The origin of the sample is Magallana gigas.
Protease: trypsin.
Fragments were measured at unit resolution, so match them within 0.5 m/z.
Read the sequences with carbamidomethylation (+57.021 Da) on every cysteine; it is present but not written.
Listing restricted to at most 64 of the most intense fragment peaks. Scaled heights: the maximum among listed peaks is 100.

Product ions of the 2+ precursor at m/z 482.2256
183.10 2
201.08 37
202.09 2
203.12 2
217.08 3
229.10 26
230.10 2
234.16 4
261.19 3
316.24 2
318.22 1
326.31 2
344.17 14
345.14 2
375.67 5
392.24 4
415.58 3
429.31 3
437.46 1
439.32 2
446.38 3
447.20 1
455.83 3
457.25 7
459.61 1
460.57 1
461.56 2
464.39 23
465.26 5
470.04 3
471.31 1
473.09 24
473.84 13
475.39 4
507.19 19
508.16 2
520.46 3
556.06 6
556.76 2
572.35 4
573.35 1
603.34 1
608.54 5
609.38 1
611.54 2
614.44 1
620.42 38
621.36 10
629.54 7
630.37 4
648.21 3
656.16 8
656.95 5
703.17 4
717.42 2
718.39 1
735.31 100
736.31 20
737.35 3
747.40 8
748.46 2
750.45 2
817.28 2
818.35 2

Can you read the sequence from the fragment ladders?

Taking the precursor at m/z 482.2256 with its charge of 2+, we get a neutral mass of 962.437 Da.

Starting from water plus a proton (19.018), the y series reads from the C-terminus:
y2 261.19: +242.17 = possibly E + L/I, or K/Q + N
y3 392.24: +131.05 = M
y4 507.19: +114.95 = D
y5 620.42: +113.23 = L/I
y6 735.31: +114.89 = D
Final y -> MH+: 228.13 = possibly D + L/I, or E + V, or M + P, or N + N

In the b series, reading runs from the N-terminus and begins at a proton (1.007):
b2 229.10: +228.09 = possibly D + L/I, or E + V, or M + P, or N + N
b3 344.17: +115.07 = D
b4 457.25: +113.08 = L/I
b5 572.35: +115.10 = D
b7 817.28: +244.93 = possibly M + N
End of the b ladder to MH+ - H2O: 128.15 = K/Q

Joining the ladders at b 817.28 and y 261.19: 114.02 = N

From these steps alone: [228.09 Da]DLDMN(K/Q). Mass does not tell L from I, so L stands for either.

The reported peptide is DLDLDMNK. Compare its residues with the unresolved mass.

The gap of 228.09 is DL, calculated 228.111.
Total: 962.438 Da calculated, 962.437 Da from the precursor.

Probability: 0.99
Explained peaks:
mz,ion
261.19,y2
392.24,y3
507.19,y4
620.42,y5
735.31,y6
229.10,b2
344.17,b3
457.25,b4
572.35,b5
817.28,b7
201.08,a2
473.09,precursor-H2O++
508.16,y4 M+1
573.35,b5 M+1
621.36,y5 M+1
736.31,y6 M+1